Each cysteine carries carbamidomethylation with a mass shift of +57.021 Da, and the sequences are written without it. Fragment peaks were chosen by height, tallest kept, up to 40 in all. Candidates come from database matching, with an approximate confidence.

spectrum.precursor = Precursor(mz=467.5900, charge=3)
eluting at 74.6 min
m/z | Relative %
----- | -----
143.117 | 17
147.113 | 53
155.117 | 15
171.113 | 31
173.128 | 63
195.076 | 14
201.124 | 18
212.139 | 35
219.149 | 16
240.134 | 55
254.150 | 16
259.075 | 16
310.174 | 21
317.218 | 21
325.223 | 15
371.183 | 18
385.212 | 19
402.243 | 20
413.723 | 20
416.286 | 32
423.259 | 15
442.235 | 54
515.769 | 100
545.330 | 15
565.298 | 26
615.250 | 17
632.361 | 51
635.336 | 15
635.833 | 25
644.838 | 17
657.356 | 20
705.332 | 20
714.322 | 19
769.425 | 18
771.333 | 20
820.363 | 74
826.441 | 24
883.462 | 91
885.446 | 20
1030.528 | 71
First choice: LGTVFGGHSEVGLK
ID confidence: near certain
Elemental formula: C63H101N17O19 | Calculated monoisotopic mass: 1399.7460 Da | Precursor mass error: +1.6 ppm | Bond coverage: 11 of 13 | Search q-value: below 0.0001 | Order not shown by the fragments: L1-G2, G12-L13
Peak identities: 515.77 -> y10++; 883.46 -> y9; 1030.53 -> y10; 173.13 -> int TV-CO; 442.24 -> y9++; 147.11 -> y1; 632.36 -> y6; 416.29 -> y4; 171.11 -> b2; 565.30 -> y11++; 826.44 -> y8; 317.22 -> y3; 413.72 -> y8++; 385.21 -> y7++; 769.43 -> y7; 201.12 -> int TV; 143.12 -> a2; 254.15 -> b3-H2O; 635.34 -> y13-H2O++; 545.33 -> y5

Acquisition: Recorded for this sample: organism: Bdellovibrio bacteriovorus; material: cells; extract: whole cell extract; method: Q Exactive, HCD, 120 min gradient. Protease for the digest: trypsin. The method of fragmentation was HCD.